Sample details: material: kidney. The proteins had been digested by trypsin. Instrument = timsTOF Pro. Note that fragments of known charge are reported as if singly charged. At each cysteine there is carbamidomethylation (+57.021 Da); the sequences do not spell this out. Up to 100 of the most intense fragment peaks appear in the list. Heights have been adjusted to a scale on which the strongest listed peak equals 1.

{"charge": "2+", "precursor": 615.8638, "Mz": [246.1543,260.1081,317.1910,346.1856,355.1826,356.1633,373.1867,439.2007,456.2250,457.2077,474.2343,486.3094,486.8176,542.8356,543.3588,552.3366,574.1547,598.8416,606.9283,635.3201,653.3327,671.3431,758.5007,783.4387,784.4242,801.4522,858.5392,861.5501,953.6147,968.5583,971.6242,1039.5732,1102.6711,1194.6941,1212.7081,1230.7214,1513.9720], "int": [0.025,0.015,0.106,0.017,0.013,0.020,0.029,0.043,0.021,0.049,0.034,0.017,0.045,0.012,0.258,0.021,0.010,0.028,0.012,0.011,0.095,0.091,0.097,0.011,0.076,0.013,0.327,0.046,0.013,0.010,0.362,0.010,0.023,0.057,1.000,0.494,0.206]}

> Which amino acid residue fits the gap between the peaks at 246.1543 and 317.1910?
Gap 71.0367: alanine (A), residue mass 71.0371.

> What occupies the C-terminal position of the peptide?
Arginine, i.e. R.

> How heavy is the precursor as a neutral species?
1229.713 Da. Working: subtract the proton mass 1.00728 from the m/z, then multiply by 2.

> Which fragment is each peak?
y2 (246.1543); b2 (260.1081); y3 (317.1910); b3-H2O (355.1826); b3-NH3 (356.1633); b3 (373.1867); b4-H2O (456.2250); b4-NH3 (457.2077); b4 (474.2343); y8++ (486.3094); y9-H2O++ (542.8356); y5 (543.3588); b5-NH3 (671.3431); b6-H2O (783.4387); b6-NH3 (784.4242); b6 (801.4522); y7 (858.5392); y8-H2O (953.6147); b8-NH3 (968.5583); y8 (971.6242); b9-NH3 (1039.5732); y9 (1102.6711); p (1230.7214)

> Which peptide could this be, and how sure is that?
* QMLTK(hib)LLAAR	90%

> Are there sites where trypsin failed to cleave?
Count: 0.

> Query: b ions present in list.
b2, b3, b4 and b6.

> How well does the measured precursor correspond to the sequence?
Computed m/z 615.8656, giving -2.9 ppm error.

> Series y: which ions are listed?
y2, y3, y5, y7, y8 and y9.